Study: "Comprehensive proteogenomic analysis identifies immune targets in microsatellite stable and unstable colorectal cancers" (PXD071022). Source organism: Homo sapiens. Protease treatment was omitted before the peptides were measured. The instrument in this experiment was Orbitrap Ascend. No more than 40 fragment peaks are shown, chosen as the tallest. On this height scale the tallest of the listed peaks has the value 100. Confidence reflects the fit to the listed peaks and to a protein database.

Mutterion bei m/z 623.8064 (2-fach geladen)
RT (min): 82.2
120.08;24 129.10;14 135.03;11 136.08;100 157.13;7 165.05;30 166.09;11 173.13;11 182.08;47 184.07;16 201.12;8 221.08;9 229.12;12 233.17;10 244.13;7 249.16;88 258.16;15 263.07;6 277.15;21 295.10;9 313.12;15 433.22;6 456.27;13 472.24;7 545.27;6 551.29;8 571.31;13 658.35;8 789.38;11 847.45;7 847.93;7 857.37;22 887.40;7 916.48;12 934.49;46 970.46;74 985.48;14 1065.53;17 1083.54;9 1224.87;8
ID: YLLDKDVSMY 99%
Modifications: none
Share of listed intensity explained: 64%
Source protein: Homeobox protein CDX-2 (CDX2, Q99626)
Residues: 5-14
Organism: Homo sapiens
Precursor neutral mass: 1245.598 Da
Peaks accounted for:
m/z 136.08: imm Y
m/z 182.08: y1
m/z 201.12: int LD-28
m/z 229.12: int LD
m/z 244.13: int DK
m/z 249.16: a2
m/z 277.15: b2
m/z 313.12: y2
m/z 472.24: int LDKD
m/z 847.45: b7
m/z 857.37: y7
m/z 916.48: b8-18
m/z 934.49: b8
m/z 970.46: y8
m/z 1065.53: b9
m/z 1083.54: y9